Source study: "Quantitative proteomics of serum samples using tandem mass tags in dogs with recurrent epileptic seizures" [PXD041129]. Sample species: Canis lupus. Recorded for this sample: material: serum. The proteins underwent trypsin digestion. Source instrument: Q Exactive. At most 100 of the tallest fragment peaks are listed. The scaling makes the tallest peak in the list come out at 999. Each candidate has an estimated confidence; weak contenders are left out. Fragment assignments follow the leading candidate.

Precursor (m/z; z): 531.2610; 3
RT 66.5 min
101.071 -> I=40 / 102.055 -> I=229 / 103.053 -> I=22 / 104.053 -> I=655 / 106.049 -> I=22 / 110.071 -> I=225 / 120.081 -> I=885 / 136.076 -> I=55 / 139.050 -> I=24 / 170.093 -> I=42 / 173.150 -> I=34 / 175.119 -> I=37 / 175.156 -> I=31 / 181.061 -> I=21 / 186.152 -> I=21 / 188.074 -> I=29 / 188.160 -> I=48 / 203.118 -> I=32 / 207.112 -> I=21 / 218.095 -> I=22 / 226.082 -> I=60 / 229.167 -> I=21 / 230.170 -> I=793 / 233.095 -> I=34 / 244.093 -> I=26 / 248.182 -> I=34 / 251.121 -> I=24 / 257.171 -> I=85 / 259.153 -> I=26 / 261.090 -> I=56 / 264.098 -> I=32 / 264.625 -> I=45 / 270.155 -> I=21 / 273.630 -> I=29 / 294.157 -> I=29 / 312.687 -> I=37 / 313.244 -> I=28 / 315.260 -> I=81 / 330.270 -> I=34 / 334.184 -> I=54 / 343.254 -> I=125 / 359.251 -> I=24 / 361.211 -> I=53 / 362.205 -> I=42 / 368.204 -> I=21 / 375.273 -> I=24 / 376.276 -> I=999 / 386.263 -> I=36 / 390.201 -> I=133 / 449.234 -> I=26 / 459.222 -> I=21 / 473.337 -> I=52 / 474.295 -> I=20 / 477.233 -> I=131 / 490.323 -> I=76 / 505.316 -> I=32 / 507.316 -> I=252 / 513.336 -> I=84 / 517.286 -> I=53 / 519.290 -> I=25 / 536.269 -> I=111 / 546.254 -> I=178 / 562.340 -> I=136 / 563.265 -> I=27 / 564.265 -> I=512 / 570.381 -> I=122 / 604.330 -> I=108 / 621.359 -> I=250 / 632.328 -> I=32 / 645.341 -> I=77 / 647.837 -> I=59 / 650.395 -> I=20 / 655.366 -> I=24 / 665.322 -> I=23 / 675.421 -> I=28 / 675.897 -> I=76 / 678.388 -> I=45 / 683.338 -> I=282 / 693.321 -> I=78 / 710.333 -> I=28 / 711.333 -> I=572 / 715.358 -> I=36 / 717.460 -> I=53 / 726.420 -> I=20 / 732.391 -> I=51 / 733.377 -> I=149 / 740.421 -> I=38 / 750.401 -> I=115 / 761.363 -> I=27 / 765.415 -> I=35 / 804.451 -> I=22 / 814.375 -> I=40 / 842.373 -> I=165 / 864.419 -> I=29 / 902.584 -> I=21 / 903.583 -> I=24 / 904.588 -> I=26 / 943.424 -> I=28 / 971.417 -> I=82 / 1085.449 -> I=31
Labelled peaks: y1+ = 376.276 | y2+ = 507.316 | y3+ = 621.359 | y4+ = 750.401 | b1+ = 390.201 | b2+ = 477.233 | b3+ = 564.265 | b4+ = 711.333 | b5+ = 842.373 | b6+ = 971.417 | y1-NH3+ = 359.251 | y3-NH3+ = 604.330 | y4-H2O+ = 732.391 | y4-NH3+ = 733.377 | y5-NH3+ = 864.419 | b2-H2O+ = 459.222 | b3-H2O+ = 546.254 | b4-H2O+ = 693.321 | a1+ = 362.205 | a2+ = 449.234 | a3+ = 536.269 | a4+ = 683.338 | a5+ = 814.375 | a6+ = 943.424 | int. EN-H2O = 226.082 | int. ME-CO = 233.095 | int. EN = 244.093 | int. ME = 261.090 | imm. E = 102.055 | imm. M = 104.053 | imm. F = 120.081 | whole tag = 230.170
Interpretation: [TMT6plex]-C[Carbamidomethyl]SSFMENMK[TMT6plex] (prob. 0.99)
Mods: a TMT 6/10/11-plex tag on the N-terminus, carbamidomethylation on C1 and a TMT 6/10/11-plex tag on K9 | Molecular formula: C61[13C]8H112N14[15N]2O20S3 | Calculated monoisotopic mass: 1590.7610 Da | Cleavages seen: 8 of 8 | Stretches of unproven order: none